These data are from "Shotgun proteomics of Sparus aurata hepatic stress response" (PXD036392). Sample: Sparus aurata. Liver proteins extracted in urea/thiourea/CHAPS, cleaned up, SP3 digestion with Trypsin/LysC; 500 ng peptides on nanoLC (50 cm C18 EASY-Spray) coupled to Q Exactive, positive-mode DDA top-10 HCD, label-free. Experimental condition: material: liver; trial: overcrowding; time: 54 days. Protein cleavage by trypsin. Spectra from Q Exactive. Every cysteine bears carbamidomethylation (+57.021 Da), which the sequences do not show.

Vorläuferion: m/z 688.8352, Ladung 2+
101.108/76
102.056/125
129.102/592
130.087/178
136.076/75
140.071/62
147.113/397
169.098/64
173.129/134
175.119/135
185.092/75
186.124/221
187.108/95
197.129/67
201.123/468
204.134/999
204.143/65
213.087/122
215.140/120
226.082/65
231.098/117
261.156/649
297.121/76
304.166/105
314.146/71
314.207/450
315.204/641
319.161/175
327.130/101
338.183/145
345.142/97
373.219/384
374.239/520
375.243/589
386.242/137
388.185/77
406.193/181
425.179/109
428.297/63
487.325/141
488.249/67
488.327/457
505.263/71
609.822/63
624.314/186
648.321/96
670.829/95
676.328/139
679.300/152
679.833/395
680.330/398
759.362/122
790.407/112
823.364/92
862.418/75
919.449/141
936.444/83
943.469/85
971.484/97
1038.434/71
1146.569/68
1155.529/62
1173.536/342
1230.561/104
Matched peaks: 147.113: y1 +K, 204.134: y2 +G, 319.161: y3 +D, 406.193: y4 +S, 505.263: y5 +V, 790.407: y7 +RE, 919.449: y8 +E, 1146.569: y10 +NI, 624.314: y11++ +T, 231.098: b2 +ET, 345.142: b3 +N, 971.484: b8, 1173.536: b10 +SD, 1230.561: b11 +G, 129.102: y1-H2O, 130.087: y1-NH3, 186.124: y2-H2O, 187.108: y2-NH3, 388.185: y4-H2O, 213.087: b2-H2O, 327.130: b3-H2O, 1155.529: b10-H2O, 102.056: a1, 679.833: precursor-H2O++, 680.330: precursor-NH3++, 101.108: imm(K)
Best hit: ETNIEREVSDGK
Confidence: 99%
Next best: none in contention
Molecular formula: C55H93N17O24; Calculated mass: 1375.6579 Da; Precursor error: -1.5 ppm; Share of listed intensity explained: 44%; Backbone bonds with an ion: 10 of 11; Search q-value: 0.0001; Source protein: Cellular retinoic acid-binding protein 1 (fabp4a, A0A671U0W9); Organism: Sparus aurata; Order not shown by the fragments: R6-E7
Probable co-eluting peptide: QANQLM(+15.99)STDPTR [z=2] - 175.119: y1, 314.146: b3, 373.219: y3, 488.249: y4, 676.328: y6, 823.364: y7, 936.444: y8